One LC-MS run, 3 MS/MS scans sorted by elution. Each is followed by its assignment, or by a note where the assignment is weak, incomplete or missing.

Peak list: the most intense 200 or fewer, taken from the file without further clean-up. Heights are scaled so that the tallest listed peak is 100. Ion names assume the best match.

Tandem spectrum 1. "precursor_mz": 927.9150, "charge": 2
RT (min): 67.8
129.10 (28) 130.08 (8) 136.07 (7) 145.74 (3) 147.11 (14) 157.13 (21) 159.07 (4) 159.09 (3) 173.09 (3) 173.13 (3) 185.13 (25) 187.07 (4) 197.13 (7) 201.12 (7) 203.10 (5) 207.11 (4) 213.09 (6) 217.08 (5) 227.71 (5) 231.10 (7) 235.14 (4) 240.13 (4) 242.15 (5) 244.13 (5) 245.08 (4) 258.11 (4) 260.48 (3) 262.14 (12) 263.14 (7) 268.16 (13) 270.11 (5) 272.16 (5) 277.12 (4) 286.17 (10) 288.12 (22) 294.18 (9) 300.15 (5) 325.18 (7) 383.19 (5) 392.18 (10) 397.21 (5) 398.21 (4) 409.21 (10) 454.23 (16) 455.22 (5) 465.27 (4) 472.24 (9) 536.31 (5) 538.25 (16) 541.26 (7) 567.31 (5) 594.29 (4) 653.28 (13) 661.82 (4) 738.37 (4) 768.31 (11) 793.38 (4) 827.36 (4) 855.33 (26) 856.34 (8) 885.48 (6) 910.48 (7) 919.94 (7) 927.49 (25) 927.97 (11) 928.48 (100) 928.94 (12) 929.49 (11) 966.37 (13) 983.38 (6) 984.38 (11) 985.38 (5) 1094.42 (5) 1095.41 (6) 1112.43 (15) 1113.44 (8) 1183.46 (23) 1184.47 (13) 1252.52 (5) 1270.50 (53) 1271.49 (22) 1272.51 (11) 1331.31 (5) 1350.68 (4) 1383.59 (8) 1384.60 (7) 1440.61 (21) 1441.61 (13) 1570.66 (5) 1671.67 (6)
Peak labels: 1270.50 y11+ | 129.10 y1-H2O+ | 855.33 y7+ | 185.13 b2+ | 1183.46 y10+ | 1271.49 y11+ 13C | 288.12 TEG internal | 1440.61 y13+ | 157.13 a2+ | 454.23 b5-H2O+ | 538.25 y4+ | 1112.43 y9+ | 147.11 y1+ | 966.37 y8-H2O+ | 1184.47 y10+ 13C | 268.16 b3-H2O+ | 1441.61 y13+ 13C | 653.28 y5+ | 262.14 y2+ | 768.31 y6+ | 1272.51 y11+ 13C2 | 984.38 y8+ | 409.21 y3+ | 286.17 b3+ | 392.18 y3-NH3+ | 472.24 b5+ | 1383.59 y12+ | 130.08 y1-NH3+ | 1113.44 y9+ 13C | 201.12 LS internal | 231.10 TE internal | 1384.60 y12+ 13C | 1095.41 y9-NH3+ | 213.09 TE-H2O internal | 217.08 Q[+0.9840]S internal | 985.38 y8+ 13C | 1094.42 y9-H2O+ | 567.31 b6-H2O+ | 397.21 b4-H2O+ | 272.16 LSA internal | 270.11 TEG-H2O internal | 300.15 EGL internal | 203.10 TE-CO internal | 244.13 y2-H2O+ | 159.07 SA internal | 187.07 EG internal | 245.08 DE internal | 258.11 QQ[+0.9840] internal | 277.12 EF internal | 173.13 LS-CO internal
ID: ALTEGLSAQQ[+0.9840]SDDEFN[+0.9840]K
Confidence in the match: leaning
Close rivals: ALTEGLSAQ[+0.9840]QSDDEFN[+0.9840]K - doubtful
These differ only in where the modification sits.

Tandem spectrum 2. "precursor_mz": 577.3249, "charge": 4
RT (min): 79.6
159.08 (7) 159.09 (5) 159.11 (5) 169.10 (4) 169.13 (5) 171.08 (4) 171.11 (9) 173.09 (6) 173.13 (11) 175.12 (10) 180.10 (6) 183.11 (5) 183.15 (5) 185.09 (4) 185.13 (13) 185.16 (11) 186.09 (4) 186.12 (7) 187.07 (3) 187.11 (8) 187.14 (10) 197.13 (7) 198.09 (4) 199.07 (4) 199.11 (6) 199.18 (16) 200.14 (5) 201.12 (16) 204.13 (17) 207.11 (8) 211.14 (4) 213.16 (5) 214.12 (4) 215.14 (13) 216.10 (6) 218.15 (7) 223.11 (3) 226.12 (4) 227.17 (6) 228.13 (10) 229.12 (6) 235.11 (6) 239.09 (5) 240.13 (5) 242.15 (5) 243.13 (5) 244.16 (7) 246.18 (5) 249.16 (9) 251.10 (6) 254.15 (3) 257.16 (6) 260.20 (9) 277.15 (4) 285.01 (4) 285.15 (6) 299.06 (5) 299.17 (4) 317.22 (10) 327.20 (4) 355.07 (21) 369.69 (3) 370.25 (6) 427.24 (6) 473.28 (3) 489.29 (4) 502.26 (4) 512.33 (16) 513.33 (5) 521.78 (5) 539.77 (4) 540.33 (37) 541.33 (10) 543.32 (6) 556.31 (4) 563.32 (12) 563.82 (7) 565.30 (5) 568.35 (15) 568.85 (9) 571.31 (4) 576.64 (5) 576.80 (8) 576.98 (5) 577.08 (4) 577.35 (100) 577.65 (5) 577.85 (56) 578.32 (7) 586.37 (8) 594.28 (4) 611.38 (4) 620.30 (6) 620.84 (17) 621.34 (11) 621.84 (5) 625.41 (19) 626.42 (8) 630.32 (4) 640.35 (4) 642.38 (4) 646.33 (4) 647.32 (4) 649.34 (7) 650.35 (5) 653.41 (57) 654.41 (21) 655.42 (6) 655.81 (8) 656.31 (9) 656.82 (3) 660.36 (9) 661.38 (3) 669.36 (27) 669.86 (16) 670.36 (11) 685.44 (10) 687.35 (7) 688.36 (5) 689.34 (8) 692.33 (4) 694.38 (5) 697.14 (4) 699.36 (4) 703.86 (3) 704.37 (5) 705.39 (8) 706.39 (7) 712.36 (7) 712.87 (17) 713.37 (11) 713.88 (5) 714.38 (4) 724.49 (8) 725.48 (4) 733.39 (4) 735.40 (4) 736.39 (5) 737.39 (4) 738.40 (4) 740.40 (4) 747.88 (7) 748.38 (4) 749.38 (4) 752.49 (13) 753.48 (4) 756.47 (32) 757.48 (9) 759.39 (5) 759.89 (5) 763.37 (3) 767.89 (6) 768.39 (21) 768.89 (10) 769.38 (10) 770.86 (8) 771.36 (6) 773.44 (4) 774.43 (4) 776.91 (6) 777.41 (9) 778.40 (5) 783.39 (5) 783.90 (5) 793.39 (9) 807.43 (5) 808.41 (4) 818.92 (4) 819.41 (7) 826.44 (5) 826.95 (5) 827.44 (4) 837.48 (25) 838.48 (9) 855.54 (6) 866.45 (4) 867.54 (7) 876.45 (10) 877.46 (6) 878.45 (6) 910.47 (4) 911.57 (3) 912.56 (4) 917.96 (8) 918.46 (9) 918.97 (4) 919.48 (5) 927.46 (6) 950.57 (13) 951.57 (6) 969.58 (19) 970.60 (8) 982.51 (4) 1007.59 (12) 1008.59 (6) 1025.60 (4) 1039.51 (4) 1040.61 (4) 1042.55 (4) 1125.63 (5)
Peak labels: 653.41 b7+ | 540.33 b6+ | 669.36 y12++ | 768.39 y14-NH3++ | 654.41 b7+ 13C | 625.41 a7+ | 620.84 y11++ | 712.87 y13++ | 669.86 y12++ 13C | 201.12 y4-NH3++ | 512.33 a6+ | 752.49 b8+ | 563.32 y10++ | 621.34 y11++ 13C | 713.37 y13++ 13C | 670.36 y12++ 13C2 | 228.13 GGL internal | 541.33 b6+ 13C | 768.89 y14-NH3++ 13C | 777.41 y14++ 13C | 260.20 y2+ | 660.36 y12-H2O++ | 626.42 a7+ 13C | 563.82 y10++ 13C | 767.89 y14-H2O++ | 427.24 b5+ | 655.42 b7+ 13C2 | 776.91 y14++ | 285.15 GGGL internal | 826.44 y15++ | 513.33 a6+ 13C | 704.37 y13-NH3++ | 621.84 y11++ 13C2 | 713.88 y13++ 13C2 | 826.95 y15++ 13C | 1125.63 y10+ | 327.20 b7++ | 714.38 y13++ 13C3 | 646.33 b13-NH3++ | 827.44 y15++ 13C2 | 214.12 VGG internal | 703.86 y13-H2O++
ID: RVGGGLLVQSPDEHRLTASALK selected as M+2
Confidence in the match: fairly confident

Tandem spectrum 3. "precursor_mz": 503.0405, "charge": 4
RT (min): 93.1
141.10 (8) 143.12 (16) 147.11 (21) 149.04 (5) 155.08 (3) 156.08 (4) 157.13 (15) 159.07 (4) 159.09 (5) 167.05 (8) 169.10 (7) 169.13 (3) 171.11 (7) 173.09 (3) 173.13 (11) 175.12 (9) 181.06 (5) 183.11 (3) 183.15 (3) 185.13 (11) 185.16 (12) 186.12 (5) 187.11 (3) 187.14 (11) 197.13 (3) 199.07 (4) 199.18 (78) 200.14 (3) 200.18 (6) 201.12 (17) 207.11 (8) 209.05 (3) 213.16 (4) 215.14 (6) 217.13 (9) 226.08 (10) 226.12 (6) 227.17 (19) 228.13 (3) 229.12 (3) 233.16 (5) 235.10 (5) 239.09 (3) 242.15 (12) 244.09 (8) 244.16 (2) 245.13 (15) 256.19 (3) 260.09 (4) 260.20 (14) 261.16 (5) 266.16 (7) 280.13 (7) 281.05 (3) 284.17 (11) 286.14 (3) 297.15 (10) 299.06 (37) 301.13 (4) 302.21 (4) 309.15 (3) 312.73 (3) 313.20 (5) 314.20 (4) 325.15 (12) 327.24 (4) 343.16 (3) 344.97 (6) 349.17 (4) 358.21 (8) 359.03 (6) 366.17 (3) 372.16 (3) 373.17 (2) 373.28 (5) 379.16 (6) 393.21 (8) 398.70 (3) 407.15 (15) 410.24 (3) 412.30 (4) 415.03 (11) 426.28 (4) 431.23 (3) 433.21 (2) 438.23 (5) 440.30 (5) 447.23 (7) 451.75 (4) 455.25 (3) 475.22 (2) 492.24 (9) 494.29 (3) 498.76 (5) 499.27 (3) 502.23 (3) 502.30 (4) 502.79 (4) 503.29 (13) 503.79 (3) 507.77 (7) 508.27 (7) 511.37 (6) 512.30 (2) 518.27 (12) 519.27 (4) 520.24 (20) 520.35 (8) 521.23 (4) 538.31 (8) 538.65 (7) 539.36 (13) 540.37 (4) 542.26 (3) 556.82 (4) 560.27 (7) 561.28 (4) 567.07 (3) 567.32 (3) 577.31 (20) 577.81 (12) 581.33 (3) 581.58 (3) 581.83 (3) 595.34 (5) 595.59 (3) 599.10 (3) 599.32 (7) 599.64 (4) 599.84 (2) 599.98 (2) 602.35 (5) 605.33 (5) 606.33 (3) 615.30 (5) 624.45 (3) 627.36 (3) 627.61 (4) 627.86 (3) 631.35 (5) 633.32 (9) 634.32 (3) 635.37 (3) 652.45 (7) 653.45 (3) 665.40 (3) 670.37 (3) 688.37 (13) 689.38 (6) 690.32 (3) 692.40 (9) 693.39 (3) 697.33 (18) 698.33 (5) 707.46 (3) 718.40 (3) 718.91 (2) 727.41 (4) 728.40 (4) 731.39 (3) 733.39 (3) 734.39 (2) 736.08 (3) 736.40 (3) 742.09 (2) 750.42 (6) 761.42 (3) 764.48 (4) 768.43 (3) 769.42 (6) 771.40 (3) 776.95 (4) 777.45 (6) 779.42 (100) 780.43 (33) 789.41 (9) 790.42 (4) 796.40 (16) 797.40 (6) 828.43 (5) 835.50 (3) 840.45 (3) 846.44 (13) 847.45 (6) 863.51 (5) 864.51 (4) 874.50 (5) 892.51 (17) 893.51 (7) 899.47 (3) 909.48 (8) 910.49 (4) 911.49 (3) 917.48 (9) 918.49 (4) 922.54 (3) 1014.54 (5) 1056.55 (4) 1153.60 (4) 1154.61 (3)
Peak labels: 147.11 y1+ | 688.37 y6+ | 846.44 y8+ | 518.27 y4+ | 325.15 b3-H2O+ | 284.17 y2+ | 226.08 b2-H2O+ | 917.48 y9+ | 789.41 y7+ | 244.09 b2+ | 507.77 y10++ | 447.23 y3+ | 508.27 y10++ 13C | 266.16 y2-H2O+ | 847.45 y8+ 13C | 689.38 y6+ 13C | 750.42 b7-H2O+ | 777.45 y15++ 13C | 631.35 y5+ | 863.51 b8-H2O+ | 498.76 y10-H2O++ | 438.23 b4-H2O+ | 1014.54 y10+ | 828.43 y8-H2O+ | 727.41 y14++ | 918.49 y9+ 13C | 790.42 y7+ 13C | 502.79 p++++ | 519.27 y4+ 13C | 776.95 y15++ | 864.51 b8-H2O+ 13C | 768.43 b7+ | 899.47 y9-H2O+ | 718.40 y14-H2O++ | 343.16 b3+ | 499.27 y10-H2O++ 13C | 718.91 y14-H2O++ 13C
ID: ENVIVGRLIPAGTGLAYHK selected as M+1
Confidence in the match: confident

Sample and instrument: Protease used: trypsin. The spectra come from Q Exactive Plus, and fragmentation was by HCD.